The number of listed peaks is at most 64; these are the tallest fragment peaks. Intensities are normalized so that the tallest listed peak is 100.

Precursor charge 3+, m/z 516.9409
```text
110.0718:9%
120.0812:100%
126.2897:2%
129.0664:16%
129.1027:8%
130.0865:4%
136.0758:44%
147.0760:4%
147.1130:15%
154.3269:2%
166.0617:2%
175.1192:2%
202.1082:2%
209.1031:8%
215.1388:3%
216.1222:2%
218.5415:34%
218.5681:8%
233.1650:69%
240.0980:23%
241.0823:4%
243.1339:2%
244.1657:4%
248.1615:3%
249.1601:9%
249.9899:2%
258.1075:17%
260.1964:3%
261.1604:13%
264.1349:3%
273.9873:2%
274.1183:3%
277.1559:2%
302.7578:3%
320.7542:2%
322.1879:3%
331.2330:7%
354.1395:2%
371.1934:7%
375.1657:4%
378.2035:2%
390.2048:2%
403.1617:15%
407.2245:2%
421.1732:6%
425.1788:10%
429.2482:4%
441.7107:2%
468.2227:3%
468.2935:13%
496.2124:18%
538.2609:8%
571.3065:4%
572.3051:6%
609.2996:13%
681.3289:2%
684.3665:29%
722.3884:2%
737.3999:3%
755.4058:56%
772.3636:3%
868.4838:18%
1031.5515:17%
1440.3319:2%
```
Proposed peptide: FIEQYIASEHALK
Assignment confidence: 99%
PTMs: none; Share of listed intensity explained: 76%; Backbone bonds with an ion: 10 of 12; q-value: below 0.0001; Taxon: Drosophila melanogaster; Measured neutral mass: 1547.801 Da; Order taken from the database: F1-I2, S8-E9
What each peak is:
  147.1130 y1+
  260.1964 y2+
  331.2330 y3+
  468.2935 y4+
  684.3665 y6+
  755.4058 y7+
  378.2035 y7++
  868.4838 y8+
  1031.5515 y9+
  261.1604 b2+
  390.2048 b3+
  681.3289 b5+
  129.1027 y1-H2O+
  130.0865 y1-NH3+
  737.3999 y7-H2O+
  571.3065 y10-H2O++
  233.1650 a2+
  209.1031 int HA
  215.1388 int IE-CO
  240.0980 int EQ-H2O
  243.1339 int IE
  249.1601 int YI-CO
  258.1075 int EQ
  277.1559 int YI
  322.1879 int HAL
  354.1395 int SEH
  371.1934 int IEQ
  403.1617 int EQY-H2O
  421.1732 int EQY
  425.1788 int ASEH
  110.0718 imm(H)
  120.0812 imm(F)
  136.0758 imm(Y)

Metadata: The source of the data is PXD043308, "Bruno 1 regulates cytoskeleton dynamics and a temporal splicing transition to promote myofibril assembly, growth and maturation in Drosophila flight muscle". The material is from Drosophila melanogaster. Recorded for this sample: material: flight muscle. The enzyme used for digestion was trypsin. Tandem mass spectra were obtained on Q Exactive HF by means of HCD fragmentation.